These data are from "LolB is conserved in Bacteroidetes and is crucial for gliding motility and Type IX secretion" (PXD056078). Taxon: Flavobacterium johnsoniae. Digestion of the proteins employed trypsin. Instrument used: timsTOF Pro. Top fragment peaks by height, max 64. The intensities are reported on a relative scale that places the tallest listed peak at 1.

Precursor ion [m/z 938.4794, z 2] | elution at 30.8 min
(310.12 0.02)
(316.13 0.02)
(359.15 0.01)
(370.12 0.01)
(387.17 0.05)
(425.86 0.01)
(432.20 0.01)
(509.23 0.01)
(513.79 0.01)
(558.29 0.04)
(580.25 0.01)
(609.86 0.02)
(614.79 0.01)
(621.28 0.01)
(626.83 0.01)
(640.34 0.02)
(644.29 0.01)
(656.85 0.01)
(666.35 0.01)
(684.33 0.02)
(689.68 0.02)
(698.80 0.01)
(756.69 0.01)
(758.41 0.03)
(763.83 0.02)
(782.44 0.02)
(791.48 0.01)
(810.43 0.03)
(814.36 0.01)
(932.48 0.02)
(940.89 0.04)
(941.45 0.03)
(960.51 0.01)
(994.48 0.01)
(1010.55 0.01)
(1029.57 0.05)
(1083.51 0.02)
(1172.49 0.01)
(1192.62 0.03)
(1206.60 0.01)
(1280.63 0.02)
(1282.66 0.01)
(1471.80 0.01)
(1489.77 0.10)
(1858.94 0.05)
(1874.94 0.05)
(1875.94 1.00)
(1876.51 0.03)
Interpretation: SNNAPISYATVSLKEN[-17.0265]GK
Est. probability: 35%
Other contenders: none of these (confidence 65%)
Neutral mass: 1874.944 Da
Peak annotations:
(310.12 0.02) unknown
(316.13 0.02) b3
(359.15 0.01) unknown
(370.12 0.01) unknown
(387.17 0.05) b4
(425.86 0.01) unknown
(432.20 0.01) unknown
(509.23 0.01) unknown
(513.79 0.01) unknown
(558.29 0.04) y5
(580.25 0.01) unknown
(609.86 0.02) unknown
(614.79 0.01) unknown
(621.28 0.01) unknown
(626.83 0.01) unknown
(640.34 0.02) y12++
(644.29 0.01) unknown
(656.85 0.01) unknown
(666.35 0.01) unknown
(684.33 0.02) b7
(689.68 0.02) unknown
(698.80 0.01) unknown
(756.69 0.01) unknown
(758.41 0.03) y7
(763.83 0.02) unknown
(782.44 0.02) unknown
(791.48 0.01) unknown
(810.43 0.03) unknown
(814.36 0.01) unknown
(932.48 0.02) unknown
(940.89 0.04) unknown
(941.45 0.03) unknown
(960.51 0.01) unknown
(994.48 0.01) unknown
(1010.55 0.01) unknown
(1029.57 0.05) y10
(1083.51 0.02) unknown
(1172.49 0.01) unknown
(1192.62 0.03) y11
(1206.60 0.01) unknown
(1280.63 0.02) unknown
(1282.66 0.01) unknown
(1471.80 0.01) y14-H2O
(1489.77 0.10) y14
(1858.94 0.05) unknown
(1874.94 0.05) unknown
(1875.94 1.00) p
(1876.51 0.03) unknown